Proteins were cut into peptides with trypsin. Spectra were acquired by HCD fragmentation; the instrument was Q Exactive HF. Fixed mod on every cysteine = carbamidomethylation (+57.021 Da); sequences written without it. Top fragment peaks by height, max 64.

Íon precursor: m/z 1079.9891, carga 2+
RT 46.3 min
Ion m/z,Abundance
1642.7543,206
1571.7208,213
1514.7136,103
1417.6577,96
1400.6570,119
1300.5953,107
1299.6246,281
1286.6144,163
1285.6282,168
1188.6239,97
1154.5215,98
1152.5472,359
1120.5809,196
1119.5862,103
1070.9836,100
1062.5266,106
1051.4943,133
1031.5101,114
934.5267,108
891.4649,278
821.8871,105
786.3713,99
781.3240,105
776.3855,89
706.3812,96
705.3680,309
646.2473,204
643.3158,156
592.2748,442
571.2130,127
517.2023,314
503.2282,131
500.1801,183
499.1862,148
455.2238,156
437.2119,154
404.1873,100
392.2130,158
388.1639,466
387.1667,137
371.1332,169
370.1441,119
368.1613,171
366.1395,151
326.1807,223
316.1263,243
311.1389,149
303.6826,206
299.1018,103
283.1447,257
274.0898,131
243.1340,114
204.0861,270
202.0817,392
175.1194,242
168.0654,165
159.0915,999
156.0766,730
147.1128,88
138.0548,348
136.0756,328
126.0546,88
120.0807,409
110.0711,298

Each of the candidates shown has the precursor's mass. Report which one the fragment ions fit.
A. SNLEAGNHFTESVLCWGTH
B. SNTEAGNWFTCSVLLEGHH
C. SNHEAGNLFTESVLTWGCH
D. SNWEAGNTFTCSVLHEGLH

(D)
How many b and y ions does each candidate match? 2 for A, 8 for B, 2 for C and 18 for D.

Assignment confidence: firm, 99%
What each peak is:
imm. H: 110.0711
imm. F: 120.0807
y1: 156.0766
imm. W: 159.0915
b2: 202.0817
int(WE): 316.1263
y3: 326.1807
b3-18: 370.1441
b3-17: 371.1332
int(WEA): 387.1667
b3: 388.1639
y4-18: 437.2119
y4: 455.2238
b4-18: 499.1862
b4-17: 500.1801
b4: 517.2023
b5-17: 571.2130
y5: 592.2748
y6: 705.3680
y14^2: 786.3713
y15^2: 821.8871
y8: 891.4649
y9: 1051.4943
precursor-18^2: 1070.9836
y10: 1152.5472
y11: 1299.6246
y12: 1400.6570
y13: 1514.7136
y14: 1571.7208
y15: 1642.7543